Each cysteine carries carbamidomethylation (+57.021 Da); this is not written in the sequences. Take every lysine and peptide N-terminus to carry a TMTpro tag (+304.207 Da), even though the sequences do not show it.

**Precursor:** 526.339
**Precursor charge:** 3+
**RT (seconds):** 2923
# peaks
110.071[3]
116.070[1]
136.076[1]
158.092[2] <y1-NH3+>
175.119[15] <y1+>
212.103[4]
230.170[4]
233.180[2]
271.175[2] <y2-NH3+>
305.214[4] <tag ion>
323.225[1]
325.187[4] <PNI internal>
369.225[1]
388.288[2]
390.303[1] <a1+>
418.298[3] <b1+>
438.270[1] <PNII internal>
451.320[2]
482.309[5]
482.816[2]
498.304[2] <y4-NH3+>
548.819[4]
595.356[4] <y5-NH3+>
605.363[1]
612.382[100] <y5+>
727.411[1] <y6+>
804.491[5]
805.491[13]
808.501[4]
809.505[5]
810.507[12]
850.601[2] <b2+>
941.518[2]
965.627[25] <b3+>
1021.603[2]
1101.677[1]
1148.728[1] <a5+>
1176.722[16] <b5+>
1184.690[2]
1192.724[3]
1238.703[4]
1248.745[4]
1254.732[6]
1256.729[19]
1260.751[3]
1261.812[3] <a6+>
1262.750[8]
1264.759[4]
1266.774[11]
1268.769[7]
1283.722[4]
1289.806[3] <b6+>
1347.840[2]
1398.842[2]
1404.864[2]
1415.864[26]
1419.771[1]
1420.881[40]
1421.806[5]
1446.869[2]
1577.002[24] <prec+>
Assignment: LKDPNIIR (0.99)
Monoisotopic mass: 1575.9958 Da; Intensity explained: 48%; Bond coverage: 6 of 7; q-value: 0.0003; From protein: Epithelial discoidin domain-containing receptor 1 (Ddr1, A6KT95); Taxon: Rattus norvegicus; Neutral mass: 1575.995 Da

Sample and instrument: Sample source (organism): Rattus norvegicus. Sample conditions: material: hippocampus; time: young adult (8 weeks old at start); tmt mix: ethanol gavage and water gavage rats; fraction: 15. Cleavage enzyme: trypsin. Instrument: Q Exactive HF.